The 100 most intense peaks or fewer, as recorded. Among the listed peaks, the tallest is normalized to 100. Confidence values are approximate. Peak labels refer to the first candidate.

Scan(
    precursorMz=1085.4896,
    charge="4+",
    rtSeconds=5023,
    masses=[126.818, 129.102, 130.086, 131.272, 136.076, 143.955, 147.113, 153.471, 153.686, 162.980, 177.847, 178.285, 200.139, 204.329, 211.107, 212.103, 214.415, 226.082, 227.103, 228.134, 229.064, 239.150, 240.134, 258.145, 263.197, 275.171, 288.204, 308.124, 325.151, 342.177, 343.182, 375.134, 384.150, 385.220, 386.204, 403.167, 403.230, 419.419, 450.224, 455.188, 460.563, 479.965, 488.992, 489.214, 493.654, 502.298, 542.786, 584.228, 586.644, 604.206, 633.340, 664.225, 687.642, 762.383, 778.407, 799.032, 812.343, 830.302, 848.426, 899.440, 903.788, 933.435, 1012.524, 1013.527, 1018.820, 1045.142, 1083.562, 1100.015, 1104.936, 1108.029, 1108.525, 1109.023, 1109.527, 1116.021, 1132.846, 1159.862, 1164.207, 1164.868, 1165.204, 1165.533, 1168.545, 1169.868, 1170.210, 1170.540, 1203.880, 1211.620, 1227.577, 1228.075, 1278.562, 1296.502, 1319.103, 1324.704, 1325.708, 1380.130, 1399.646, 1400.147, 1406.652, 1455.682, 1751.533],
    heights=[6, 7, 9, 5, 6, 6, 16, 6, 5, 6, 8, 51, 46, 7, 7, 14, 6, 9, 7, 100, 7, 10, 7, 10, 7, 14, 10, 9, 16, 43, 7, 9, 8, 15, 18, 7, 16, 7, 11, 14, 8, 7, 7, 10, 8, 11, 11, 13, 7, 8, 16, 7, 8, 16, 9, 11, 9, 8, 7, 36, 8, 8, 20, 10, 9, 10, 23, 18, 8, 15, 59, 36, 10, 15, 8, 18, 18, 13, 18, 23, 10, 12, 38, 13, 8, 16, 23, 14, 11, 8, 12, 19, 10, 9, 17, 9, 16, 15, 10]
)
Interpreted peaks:
y1-H2O	129.102
y1-NH3	130.086
immonium Y	136.076
y1	147.113
a2	200.139
b2-NH3	211.107
PN internal	212.103
b2	228.134
y2-NH3	258.145
y2	275.171
b3-NH3	325.151
b3	342.177
b3 13C	343.182
y3-H2O	385.220
y3-NH3	386.204
y3	403.230
y7^2	450.224
PNNE internal	455.188
b4	489.214
y4	502.298
PNNEE internal	584.228
y5	633.340
y6	762.383
b7-NH3	830.302
y7	899.440
y8	1012.524
y8 13C	1013.527
y9	1083.562
y19^2	1108.029
y30^3	1164.868
y30^3 13C	1165.204
y30^3 13C2	1165.533
y10	1211.620
y11	1324.704
y11 13C	1325.708
Ranked matches:
  NLNM(+15.99)ENDPNNEEIDEVTHPNGNYDTELQALHEMVQQK (confidence 0.90)
Modifications: oxidation on M4
Calculated monoisotopic mass: 4337.9077 Da
Explained intensity: 46%
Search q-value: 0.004
Protein: Phosphoinositide 3-kinase regulatory subunit 4 (PIK3R4, Q99570)
Residues: 504-540
Species: Homo sapiens
Measured neutral mass: 4337.929 Da
Order not fixed by the main ion series: N1-L2, E5-D7, P8-H18, P19-E26

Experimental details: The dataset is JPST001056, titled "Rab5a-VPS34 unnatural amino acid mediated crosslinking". The material is from Homo sapiens. The sample: material: SDS-PAGE gel band of crosslinked product (~126 kDa); treatment: crosslinking with Rab5a(Q79L)-GTP carrying BrCO6K at position 84; crosslinking partner: VPS34 complex II. The digest was prepared with trypsin. For these measurements the instrument was Orbitrap Fusion Lumos.